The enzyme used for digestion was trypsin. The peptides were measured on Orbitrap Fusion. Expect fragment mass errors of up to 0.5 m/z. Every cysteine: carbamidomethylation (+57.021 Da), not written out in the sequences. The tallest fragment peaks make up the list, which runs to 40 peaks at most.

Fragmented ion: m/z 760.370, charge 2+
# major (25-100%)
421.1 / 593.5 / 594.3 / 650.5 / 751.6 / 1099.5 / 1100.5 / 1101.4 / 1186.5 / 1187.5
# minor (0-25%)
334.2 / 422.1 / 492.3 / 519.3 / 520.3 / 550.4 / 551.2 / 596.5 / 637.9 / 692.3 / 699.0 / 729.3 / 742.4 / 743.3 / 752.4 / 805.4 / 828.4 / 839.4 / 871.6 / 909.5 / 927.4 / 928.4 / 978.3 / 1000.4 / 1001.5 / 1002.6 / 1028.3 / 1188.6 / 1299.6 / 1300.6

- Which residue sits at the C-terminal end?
  Lysine [K].

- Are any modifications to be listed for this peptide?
  No, nothing to report.

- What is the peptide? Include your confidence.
  GYISPYFVTDTEK [99%]

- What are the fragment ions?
  y4 = 492.3, y6 = 692.3, y7 = 839.4, y9 = 1099.5, y9++ = 550.4, y10 = 1186.5, y11 = 1299.6, y11++ = 650.5, b3 = 334.2, b4 = 421.1, b7 = 828.4, b8 = 927.4, b8-H2O = 909.5, a9 = 1000.4, precursor-H2O++ = 751.6, b4 13C = 422.1, y10 13C = 1187.5